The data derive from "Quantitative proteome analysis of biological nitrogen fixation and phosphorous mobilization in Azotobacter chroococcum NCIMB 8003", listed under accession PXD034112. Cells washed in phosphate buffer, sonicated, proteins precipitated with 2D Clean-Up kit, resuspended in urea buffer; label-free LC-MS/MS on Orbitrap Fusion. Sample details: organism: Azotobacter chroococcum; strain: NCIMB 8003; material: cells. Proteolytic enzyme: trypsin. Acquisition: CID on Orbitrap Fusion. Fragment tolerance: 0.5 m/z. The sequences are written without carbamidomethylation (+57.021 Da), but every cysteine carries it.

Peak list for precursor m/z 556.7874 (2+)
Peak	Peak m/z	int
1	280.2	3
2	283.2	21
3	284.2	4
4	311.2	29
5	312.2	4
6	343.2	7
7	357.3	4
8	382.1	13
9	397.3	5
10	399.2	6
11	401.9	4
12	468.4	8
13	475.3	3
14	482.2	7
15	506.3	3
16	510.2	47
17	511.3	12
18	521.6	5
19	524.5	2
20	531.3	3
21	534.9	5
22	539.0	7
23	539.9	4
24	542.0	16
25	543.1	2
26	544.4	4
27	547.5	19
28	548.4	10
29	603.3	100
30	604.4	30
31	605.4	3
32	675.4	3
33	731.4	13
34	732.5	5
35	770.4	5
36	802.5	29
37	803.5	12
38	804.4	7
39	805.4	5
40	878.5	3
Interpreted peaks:
mz,ion
343.2,y3 +PAR
506.3,y4 +Y
603.3,y5 +P
731.4,y6 +Q
802.5,y7 +A
401.9,y7²⁺
475.3,y8²⁺ +F
311.2,b2 +YF
382.1,b3 +A
510.2,b4 +Q
770.4,b6 +PY
283.2,a2
482.2,a4
511.3,b4 iso1
604.4,y5 iso1
732.5,y6 iso1
803.5,y7 iso1
Proposed sequence: YFAQPYPAR
Conf.: 99%
Competing matches: none
Mods: none; Molecular formula: C54H73N13O13; Precursor mass error: +13.6 ppm; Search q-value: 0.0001; Order not shown by the fragments: P7-R9